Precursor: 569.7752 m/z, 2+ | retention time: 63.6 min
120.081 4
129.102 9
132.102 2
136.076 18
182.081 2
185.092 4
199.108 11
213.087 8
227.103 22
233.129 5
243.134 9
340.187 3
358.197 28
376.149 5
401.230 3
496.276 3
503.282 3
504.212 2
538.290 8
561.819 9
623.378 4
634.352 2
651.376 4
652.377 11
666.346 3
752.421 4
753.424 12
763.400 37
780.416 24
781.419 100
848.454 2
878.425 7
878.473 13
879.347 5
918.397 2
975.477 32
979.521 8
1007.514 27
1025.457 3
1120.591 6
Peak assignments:
m/z 132.102: y1
m/z 136.076: Y immonium
m/z 233.129: a2
m/z 376.149: b3
m/z 503.282: y5
m/z 504.212: internal PYGGE
m/z 666.346: y6
m/z 763.400: y7
m/z 878.425: y8
m/z 879.347: b8
m/z 975.477: y9
Putative IDs:
- YPDPYGGEKL - 99%
Chemical formula: C53H75N11O17
Calculated mass: 1137.5342 Da
Explained intensity: 26%
Protein match: Epiplakin (EPPK1, P58107)
Location: 122-131
Order not fixed by the main ion series: G6-E8

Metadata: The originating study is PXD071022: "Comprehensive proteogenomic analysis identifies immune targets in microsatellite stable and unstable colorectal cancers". The specimen is from Homo sapiens. Conditions of this sample: material: primary tumor tissue (rectum); clinical group: rectum adenocarcinoma; extract: HLA class I peptides (W6/32 immunoprecipitation). The experiment did not involve protease digestion of the sample. Spectra were acquired on Orbitrap Ascend.